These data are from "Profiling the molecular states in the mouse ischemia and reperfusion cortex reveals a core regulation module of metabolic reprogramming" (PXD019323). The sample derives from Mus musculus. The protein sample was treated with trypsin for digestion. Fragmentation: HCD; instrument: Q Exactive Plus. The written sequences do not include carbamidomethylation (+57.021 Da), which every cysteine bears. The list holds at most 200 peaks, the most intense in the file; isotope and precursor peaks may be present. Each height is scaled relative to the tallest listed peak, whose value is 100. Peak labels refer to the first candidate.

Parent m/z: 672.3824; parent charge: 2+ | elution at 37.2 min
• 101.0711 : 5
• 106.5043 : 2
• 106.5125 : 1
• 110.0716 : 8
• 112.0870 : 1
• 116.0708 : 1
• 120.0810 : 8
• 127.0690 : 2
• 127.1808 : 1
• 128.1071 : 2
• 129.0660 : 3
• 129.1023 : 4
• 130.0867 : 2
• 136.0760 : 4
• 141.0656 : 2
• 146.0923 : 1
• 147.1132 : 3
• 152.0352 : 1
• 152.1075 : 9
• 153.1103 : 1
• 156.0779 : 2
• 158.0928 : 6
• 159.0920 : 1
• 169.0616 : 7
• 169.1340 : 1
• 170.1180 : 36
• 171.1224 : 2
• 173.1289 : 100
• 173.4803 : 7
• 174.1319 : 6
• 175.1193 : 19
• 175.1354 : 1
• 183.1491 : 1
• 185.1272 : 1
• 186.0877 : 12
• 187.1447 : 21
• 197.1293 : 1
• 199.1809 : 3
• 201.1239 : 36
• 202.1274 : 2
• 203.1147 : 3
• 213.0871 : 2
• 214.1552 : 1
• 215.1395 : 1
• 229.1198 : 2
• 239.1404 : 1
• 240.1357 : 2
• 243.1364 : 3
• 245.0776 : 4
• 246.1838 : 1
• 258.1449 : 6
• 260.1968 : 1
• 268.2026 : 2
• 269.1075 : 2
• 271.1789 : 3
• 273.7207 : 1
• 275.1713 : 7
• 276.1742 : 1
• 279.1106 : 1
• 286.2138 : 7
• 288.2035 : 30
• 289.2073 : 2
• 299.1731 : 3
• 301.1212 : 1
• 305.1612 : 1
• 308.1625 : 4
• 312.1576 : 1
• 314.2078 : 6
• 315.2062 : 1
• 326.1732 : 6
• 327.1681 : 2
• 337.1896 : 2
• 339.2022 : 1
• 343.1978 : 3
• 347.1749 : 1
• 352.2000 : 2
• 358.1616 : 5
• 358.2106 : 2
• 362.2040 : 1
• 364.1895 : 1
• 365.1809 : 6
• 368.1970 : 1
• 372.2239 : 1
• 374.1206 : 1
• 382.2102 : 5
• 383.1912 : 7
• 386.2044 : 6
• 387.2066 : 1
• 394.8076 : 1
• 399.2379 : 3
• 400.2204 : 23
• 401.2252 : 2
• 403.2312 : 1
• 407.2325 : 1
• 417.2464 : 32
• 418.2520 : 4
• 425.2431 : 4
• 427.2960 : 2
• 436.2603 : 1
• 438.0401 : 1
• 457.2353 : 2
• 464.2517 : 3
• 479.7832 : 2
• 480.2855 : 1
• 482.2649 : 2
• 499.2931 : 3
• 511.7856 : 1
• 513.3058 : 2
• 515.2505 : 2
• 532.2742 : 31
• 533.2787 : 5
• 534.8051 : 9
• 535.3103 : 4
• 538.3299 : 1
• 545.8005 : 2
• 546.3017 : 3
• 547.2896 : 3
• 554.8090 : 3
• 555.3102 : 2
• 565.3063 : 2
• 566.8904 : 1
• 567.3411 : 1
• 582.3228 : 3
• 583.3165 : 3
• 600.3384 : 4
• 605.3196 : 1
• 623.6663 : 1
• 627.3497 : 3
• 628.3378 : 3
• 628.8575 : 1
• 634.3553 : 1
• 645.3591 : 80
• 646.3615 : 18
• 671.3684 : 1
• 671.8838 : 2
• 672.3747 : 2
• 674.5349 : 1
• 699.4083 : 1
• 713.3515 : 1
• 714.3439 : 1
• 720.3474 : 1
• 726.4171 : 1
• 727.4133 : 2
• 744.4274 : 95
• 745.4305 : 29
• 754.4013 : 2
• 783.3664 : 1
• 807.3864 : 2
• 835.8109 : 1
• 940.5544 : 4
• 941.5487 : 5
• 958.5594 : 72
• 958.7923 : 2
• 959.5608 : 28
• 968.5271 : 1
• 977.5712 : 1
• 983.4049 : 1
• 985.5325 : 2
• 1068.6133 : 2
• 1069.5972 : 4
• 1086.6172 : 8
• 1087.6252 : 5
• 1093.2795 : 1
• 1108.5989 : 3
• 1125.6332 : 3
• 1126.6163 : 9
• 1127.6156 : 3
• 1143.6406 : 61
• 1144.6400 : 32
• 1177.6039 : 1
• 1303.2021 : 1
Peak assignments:
y1: 175.1193
y2: 288.2035
y3: 417.2464
y4: 532.2742
y5: 645.3591
y6: 744.4274
y7: 958.5594
y7(2+): 479.7832
y8: 1086.6172
y9: 1143.6406
b2: 201.1239
b3: 258.1449
b4: 386.2044
b5: 600.3384
b6: 699.4083
y1-17: 158.0928
y2-17: 271.1789
y3-18: 399.2379
y3-17: 400.2204
y4-17: 515.2505
y5-18: 627.3497
y5-17: 628.3378
y6-18: 726.4171
y7-18: 940.5544
y8-18: 1068.6133
y8-17: 1069.5972
y8-18(2+): 534.8051
y9-18: 1125.6332
y9-17: 1126.6163
b3-18: 240.1357
b4-18: 368.1970
b5-18: 582.3228
a2: 173.1289
a4: 358.2106
internal GQ: 186.0877
internal EL-28: 215.1395
internal LD: 229.1198
internal EL: 243.1364
internal DE: 245.0776
internal K[+86.0368]V-28: 286.2138
internal LGQ: 299.1731
internal K[+86.0368]V: 314.2078
internal QK[+86.0368]-28: 315.2062
internal QK[+86.0368]: 343.1978
internal LDE: 358.1616
internal K[+86.0368]VL: 427.2960
internal LGQK[+86.0368]: 513.3058
immonium Q: 101.0711
immonium R-17: 112.0870
a2 isotope: 174.1319
a2 2nd isotope: 175.1354
b2 isotope: 202.1274
y2 isotope: 289.2073
b4 isotope: 387.2066
y3-17 isotope: 401.2252
y3 isotope: 418.2520
y7(2+) isotope: 480.2855
y4 isotope: 533.2787
y8-18(2+) isotope: 535.3103
y5 isotope: 646.3615
y6 isotope: 745.4305
y7 isotope: 959.5608
y8 isotope: 1087.6252
y9-17 isotope: 1127.6156
y9 isotope: 1144.6400
Candidate: SLGQK[+86.0368]VLDELR 0.90
Modifications: hydroxyisobutyrylation on K5
Chemical formula: C58H102N16O20
Calculated mass: 1342.7456 Da
Precursor mass error: +3.4 ppm
Share of listed intensity explained: 75%
Cleavages seen: 9 of 10
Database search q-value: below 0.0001
From protein: Mitochondrial proton/calcium exchanger protein (Letm1, Q9Z2I0)
Precursor neutral mass: 1342.750 Da